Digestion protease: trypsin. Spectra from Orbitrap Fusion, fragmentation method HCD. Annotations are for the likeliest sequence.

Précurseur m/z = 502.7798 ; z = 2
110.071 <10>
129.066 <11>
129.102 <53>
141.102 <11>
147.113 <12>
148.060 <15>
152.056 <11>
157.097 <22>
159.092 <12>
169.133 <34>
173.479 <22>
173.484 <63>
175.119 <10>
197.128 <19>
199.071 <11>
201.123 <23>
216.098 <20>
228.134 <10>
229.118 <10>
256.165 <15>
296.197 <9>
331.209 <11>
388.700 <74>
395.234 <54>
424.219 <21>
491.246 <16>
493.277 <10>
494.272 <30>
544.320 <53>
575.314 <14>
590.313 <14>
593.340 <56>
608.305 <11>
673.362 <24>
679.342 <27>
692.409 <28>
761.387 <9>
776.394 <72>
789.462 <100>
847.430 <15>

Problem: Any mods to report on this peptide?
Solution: No.

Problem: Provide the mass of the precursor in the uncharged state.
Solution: The calculation (m/z − 1.00728) × 2 returns 1003.545 Da.

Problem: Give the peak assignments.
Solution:
y1	175.119
y3	331.209
y4	494.272
y5	593.340
y6	692.409
y7	789.462
y7^2	395.234
b2	216.098
b2-17	199.071
b5-18	493.277
internal PVV	296.197

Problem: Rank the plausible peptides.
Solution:
- TNPVVYGVR	almost certain, 99%
Probable co-eluting peptide: GVAPADAAGFK, charge 2, m/z 502.26; its peaks: y1 147.113, b2 157.097, b3 228.134, y6 608.305, y7 679.342, y8 776.394, y9 847.430